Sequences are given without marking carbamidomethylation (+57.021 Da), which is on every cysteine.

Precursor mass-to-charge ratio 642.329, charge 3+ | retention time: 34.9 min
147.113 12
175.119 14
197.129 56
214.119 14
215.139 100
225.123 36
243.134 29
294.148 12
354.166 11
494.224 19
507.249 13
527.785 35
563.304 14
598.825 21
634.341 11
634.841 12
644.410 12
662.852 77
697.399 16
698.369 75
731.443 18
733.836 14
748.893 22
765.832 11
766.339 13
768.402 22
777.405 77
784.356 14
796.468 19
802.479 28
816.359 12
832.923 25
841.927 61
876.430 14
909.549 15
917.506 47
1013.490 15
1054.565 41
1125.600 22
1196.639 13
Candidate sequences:
- ELEGTAGAAAHDASTAALIR	0.99
Elemental formula: C80H133N25O30 | Calculated mass: 1923.9650 Da | Matched intensity: 77% | Bond coverage: 14 of 19 | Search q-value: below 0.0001 | Neutral mass: 1923.965 Da
Assignments:
y1	175.119
internal AAA	214.119
a2	215.139
b2-H2O	225.123
b2	243.134
b3-H2O	354.166
y10²⁺	527.785
y11²⁺	563.304
y12²⁺	598.825
y13²⁺	634.341
y13²⁺+i	634.841
y6	644.410
y14²⁺	662.852
y15²⁺	698.369
y7	731.443
y16²⁺	748.893
y17-H2O²⁺	768.402
y17²⁺	777.405
y8	802.479
y18-H2O²⁺	832.923
y18²⁺	841.927
y9	917.506
y10	1054.565
y11	1125.600
y12	1196.639

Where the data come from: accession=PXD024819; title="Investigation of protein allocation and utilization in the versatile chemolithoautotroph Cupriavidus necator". Taxon: Cupriavidus necator H16. Cleavage enzyme: trypsin. These are HCD spectra acquired on Q Exactive HF.